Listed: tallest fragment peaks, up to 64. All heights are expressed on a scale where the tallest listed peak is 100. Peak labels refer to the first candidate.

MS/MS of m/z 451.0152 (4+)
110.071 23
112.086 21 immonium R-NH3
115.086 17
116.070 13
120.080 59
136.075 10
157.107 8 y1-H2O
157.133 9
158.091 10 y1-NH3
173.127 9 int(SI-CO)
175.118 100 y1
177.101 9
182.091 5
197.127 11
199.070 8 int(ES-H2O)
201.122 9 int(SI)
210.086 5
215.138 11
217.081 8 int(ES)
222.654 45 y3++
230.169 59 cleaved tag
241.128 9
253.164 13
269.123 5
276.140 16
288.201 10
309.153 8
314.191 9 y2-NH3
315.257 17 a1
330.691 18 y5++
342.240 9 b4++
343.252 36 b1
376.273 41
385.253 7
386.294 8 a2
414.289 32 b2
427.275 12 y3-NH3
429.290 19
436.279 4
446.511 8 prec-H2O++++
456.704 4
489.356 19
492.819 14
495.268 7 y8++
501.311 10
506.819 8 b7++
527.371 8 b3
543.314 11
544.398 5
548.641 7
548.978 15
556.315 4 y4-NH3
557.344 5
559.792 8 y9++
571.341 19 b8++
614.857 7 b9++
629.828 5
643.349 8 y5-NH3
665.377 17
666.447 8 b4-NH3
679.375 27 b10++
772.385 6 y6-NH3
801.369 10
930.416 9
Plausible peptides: {"(+229.16)-LAIRESIESEIRR": 0.99}
PTMs: a TMT 6/10/11-plex tag on the N-terminus | Monoisotopic mass: 1800.0420 Da | Precursor error: -5.7 ppm | Share of listed intensity explained: 55% | Cleavages seen: 10 of 12 | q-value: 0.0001 | Observed mass: 1800.032 Da | Stretches of unproven order: S6-I7, I11-R12

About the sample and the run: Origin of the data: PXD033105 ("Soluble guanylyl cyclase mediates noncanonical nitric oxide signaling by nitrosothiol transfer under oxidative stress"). The study's record names Mus musculus and Rattus norvegicus. Enzymatic digestion was performed using trypsin. The instrument in this experiment was Q Exactive HF.